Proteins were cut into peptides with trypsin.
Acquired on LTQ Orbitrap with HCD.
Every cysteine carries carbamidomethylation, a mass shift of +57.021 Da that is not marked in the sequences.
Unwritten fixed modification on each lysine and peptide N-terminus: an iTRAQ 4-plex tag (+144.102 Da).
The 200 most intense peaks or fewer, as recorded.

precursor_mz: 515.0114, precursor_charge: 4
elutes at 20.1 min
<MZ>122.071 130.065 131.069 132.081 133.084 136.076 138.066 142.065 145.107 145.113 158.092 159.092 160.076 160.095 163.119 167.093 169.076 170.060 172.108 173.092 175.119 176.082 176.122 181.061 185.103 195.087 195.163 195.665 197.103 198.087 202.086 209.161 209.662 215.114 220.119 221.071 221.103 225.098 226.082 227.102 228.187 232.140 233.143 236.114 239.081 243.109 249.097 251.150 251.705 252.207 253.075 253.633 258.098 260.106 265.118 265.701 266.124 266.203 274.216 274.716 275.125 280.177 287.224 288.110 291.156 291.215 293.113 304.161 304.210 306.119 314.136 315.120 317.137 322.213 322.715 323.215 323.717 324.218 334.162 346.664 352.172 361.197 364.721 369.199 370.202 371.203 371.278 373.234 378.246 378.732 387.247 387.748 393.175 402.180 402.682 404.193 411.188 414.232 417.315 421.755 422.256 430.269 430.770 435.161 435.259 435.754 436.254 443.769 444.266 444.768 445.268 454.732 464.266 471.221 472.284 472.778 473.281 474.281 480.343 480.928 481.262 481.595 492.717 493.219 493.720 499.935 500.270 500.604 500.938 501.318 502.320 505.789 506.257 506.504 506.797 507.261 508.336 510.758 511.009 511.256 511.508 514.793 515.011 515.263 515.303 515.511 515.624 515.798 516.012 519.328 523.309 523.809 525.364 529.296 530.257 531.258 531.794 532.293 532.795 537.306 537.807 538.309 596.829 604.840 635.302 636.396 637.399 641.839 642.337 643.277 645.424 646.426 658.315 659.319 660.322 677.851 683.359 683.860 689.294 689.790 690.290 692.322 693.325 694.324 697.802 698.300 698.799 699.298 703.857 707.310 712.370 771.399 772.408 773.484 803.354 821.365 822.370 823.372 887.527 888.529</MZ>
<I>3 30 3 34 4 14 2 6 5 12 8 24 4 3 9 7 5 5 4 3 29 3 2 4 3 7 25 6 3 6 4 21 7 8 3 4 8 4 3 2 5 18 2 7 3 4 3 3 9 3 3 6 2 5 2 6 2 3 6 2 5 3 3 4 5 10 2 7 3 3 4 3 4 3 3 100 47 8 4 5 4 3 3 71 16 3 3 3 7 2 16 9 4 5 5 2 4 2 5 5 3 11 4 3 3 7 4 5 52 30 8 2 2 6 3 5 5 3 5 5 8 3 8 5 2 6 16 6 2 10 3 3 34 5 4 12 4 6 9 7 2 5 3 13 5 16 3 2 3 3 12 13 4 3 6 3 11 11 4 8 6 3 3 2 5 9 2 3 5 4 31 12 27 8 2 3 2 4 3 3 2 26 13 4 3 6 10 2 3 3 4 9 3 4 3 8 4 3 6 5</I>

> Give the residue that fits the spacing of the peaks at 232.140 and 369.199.
The separation is 137.059, consistent with histidine (H) at residue mass 137.059.

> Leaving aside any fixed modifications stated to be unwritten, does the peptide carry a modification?
The answer is no.

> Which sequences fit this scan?
KIDQNWYEGEHHGR
Estimated probability: 99%

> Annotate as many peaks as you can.
m/z 136.076: Y immonium
m/z 158.092: y1-NH3
m/z 159.092: W immonium
m/z 160.095: W immonium iso1
m/z 167.093: int. HG-CO
m/z 175.119: y1
m/z 176.122: y1 iso1
m/z 185.103: y3^2
m/z 195.087: int. HG
m/z 209.161: b1^2
m/z 209.662: b1^2 iso1
m/z 215.114: y2-NH3
m/z 232.140: y2
m/z 233.143: y2 iso1
m/z 243.109: int. QN
m/z 253.633: y4^2
m/z 265.118: int. YE-CO
m/z 265.701: b2^2
m/z 266.203: b2^2 iso1
m/z 275.125: int. HH
m/z 293.113: int. YE
m/z 323.215: b3^2
m/z 323.717: b3^2 iso1
m/z 324.218: b3^2 iso2
m/z 346.664: y6^2
m/z 352.172: y3-NH3
m/z 369.199: y3
m/z 370.202: y3 iso1
m/z 371.203: y3 iso2
m/z 378.732: b4-NH3^2
m/z 387.247: b4^2
m/z 387.748: b4^2 iso1
m/z 402.180: y7-H2O^2
m/z 402.682: y7-H2O^2 iso1
m/z 411.188: y7^2
m/z 417.315: b1
m/z 435.259: b5-H2O^2
m/z 435.754: b5-NH3^2
m/z 436.254: b5-NH3^2 iso1
m/z 444.266: b5^2
m/z 444.768: b5^2 iso1
m/z 445.268: b5^2 iso2
m/z 471.221: int. IDQN
m/z 492.717: y8^2
m/z 493.219: y8^2 iso1
m/z 493.720: y8^2 iso2
m/z 506.257: y4
m/z 507.261: y4 iso1
m/z 510.758: prec-NH3^4
m/z 511.009: prec-NH3^4 iso1
m/z 511.256: prec-NH3^4 iso2
m/z 511.508: prec-NH3^4 iso3
m/z 515.011: prec^4
m/z 537.306: b6^2
m/z 537.807: b6^2 iso1
m/z 538.309: b6^2 iso2
m/z 635.302: y5
m/z 645.424: b3
m/z 646.426: b3 iso1
m/z 683.359: b8^2
m/z 683.860: b8^2 iso1
m/z 692.322: y6
m/z 693.325: y6 iso1
m/z 694.324: y6 iso2
m/z 697.802: y11-H2O^2
m/z 698.300: y11-NH3^2
m/z 698.799: y11-NH3^2 iso1
m/z 699.298: y11-NH3^2 iso2
m/z 773.484: b4
m/z 803.354: y7-H2O
m/z 821.365: y7
m/z 822.370: y7 iso1
m/z 823.372: y7 iso2
m/z 887.527: b5
m/z 888.529: b5 iso1